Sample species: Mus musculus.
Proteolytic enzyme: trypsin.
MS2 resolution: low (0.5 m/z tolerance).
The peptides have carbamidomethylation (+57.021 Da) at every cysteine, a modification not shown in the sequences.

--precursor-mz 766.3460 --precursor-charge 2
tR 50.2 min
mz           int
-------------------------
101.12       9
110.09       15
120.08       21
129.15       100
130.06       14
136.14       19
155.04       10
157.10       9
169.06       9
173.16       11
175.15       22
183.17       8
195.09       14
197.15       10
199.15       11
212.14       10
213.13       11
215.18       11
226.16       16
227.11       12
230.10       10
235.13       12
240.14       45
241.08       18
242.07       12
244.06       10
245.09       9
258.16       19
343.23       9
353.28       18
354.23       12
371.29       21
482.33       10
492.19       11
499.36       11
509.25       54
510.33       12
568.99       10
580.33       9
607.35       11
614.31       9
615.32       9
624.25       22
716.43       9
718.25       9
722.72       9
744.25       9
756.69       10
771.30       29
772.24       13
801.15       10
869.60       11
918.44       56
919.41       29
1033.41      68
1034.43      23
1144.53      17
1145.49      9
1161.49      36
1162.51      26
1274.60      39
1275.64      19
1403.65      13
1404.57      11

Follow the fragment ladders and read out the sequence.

For precursor m/z 766.3460 and charge 2+: neutral mass 1530.677 Da.

y ladder as read from the C-terminus, with water plus a proton (19.018) as the base:
y1 175.15: +156.13 = R
y(n) 509.25: +334.10 = a gap that this step does not resolve
y(n) 624.25: +115.00 = D
y(n) 771.30: +147.05 = F
y(n) 918.44: +147.14 = F
y(n) 1033.41: +114.97 = D
y(n) 1161.49: +128.08 = K/Q
y(n) 1274.60: +113.11 = L/I
y(n) 1403.65: +129.05 = E
Last y ion to MH+: 128.03 = K/Q

From a start of one proton (1.007), the b ions read from the N-terminal end:
b2 258.16: +257.15 = a gap that may be A + W, or C(+57.02) + P, or E + K/Q, or R + T (this step gives no order)
b3 371.29: +113.13 = L/I
b4 499.36: +128.07 = K/Q
b5 614.31: +114.95 = D

Putting the steps together: (K/Q)EL(K/Q)DFFD(334.10 Da)R. This is not a full sequence. I and L are not distinguished.

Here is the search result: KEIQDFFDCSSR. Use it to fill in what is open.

- C[Carbamidomethyl]SS: calculated 334.095, observed 334.10
Its calculated mass is 1530.677 Da, and the precursor gives 1530.677.

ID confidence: 0.99
Assigned peaks: a1 at 101.12, Imm-F at 120.08, y1-H2O at 157.10, y1 at 175.15, a2 at 230.10, b2-H2O at 240.14, b2 at 258.16, a3 at 343.23, b3-H2O at 353.28, b3 at 371.29, b4-NH3 at 482.33, y4-NH3 at 492.19, b4 at 499.36, y4 at 509.25, y4 isotope at 510.33, b5 at 614.31, y5 at 624.25, y6 at 771.30, y6 isotope at 772.24, y7 at 918.44, y7 isotope at 919.41, y8 at 1033.41, y8 isotope at 1034.43, y9 at 1161.49, y9 isotope at 1162.51, y10 at 1274.60, y10 isotope at 1275.64, y11 at 1403.65, y11 isotope at 1404.57